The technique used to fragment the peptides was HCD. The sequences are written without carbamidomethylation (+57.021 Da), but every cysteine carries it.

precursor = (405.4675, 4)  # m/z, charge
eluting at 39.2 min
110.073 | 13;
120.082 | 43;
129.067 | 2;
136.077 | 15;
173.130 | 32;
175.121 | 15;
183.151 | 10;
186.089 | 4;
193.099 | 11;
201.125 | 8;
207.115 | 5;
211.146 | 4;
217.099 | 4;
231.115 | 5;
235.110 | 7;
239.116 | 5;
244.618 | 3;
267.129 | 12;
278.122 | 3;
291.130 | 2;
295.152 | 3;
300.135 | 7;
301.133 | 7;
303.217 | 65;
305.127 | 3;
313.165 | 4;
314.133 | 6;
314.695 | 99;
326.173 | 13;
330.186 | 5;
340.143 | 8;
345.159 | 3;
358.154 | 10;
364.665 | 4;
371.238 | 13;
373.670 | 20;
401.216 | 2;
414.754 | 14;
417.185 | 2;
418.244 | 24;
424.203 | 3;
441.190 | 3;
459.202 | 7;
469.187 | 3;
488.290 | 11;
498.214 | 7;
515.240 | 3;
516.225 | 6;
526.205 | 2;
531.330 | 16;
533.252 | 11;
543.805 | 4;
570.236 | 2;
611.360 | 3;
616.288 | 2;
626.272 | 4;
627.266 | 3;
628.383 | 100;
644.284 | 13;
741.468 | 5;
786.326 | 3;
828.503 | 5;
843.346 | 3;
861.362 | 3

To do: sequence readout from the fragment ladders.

Given a precursor m/z of 405.4675 and a charge of 4+, the neutral mass equals 1617.841 Da.

y series | from C-terminus | start H2O + H+ (19.018):
y1 175.121: +156.103 = R
y2 303.217: +128.096 = K
y3 418.244: +115.027 = D
y4 531.330: +113.086 = L/I
y5 628.383: +97.053 = P
y6 741.468: +113.085 = L/I
y7 828.503: +87.035 = S
Mass difference, last y ion to MH+: 790.35 = an open gap

b ladder (N-terminus first), start = proton (1.007):
b 358.154: +357.147 = an open gap
b 459.202: +101.048 = T
b 516.225: +57.023 = G
b 644.284: +128.059 = Q

Across the two ladders, b 644.284 to the complement of y 828.503: 147.07 = F

Combined: {357.147}TGQFSLPLDKR. These steps give only the mass of each gap. Each L may be isoleucine.

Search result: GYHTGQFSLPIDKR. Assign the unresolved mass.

The gap of 357.147 is GYH, calculated 357.144.
Calculated mass 1617.826 Da; observed 1617.841 Da.

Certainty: 99%
Identified fragments: 175.121 (y1), 303.217 (y2), 418.244 (y3), 531.330 (y4), 628.383 (y5), 314.695 (y5++), 741.468 (y6), 371.238 (y6++), 828.503 (y7), 414.754 (y7++), 488.290 (y8++), 358.154 (b3), 459.202 (b4), 516.225 (b5), 644.284 (b6), 401.216 (y3-NH3), 611.360 (y5-NH3), 543.805 (y9-NH3++), 340.143 (b3-H2O), 441.190 (b4-H2O), 498.214 (b5-H2O), 626.272 (b6-H2O), 314.133 (b6-NH3++), 861.362 (b8-NH3), 193.099 (a2), 616.288 (a6), 173.130 (int(SL-CO)), 183.151 (int(LP-CO)), 186.089 (int(GQ)), 201.125 (int(SL)), 207.115 (int(FS-CO)), 211.146 (int(LP)), 217.099 (int(FS-H2O)), 235.110 (int(FS)), 239.116 (int(HT)), 301.133 (int(YH)), 326.173 (int(PID)), 110.073 (immonium H), 120.082 (immonium F), 136.077 (immonium Y)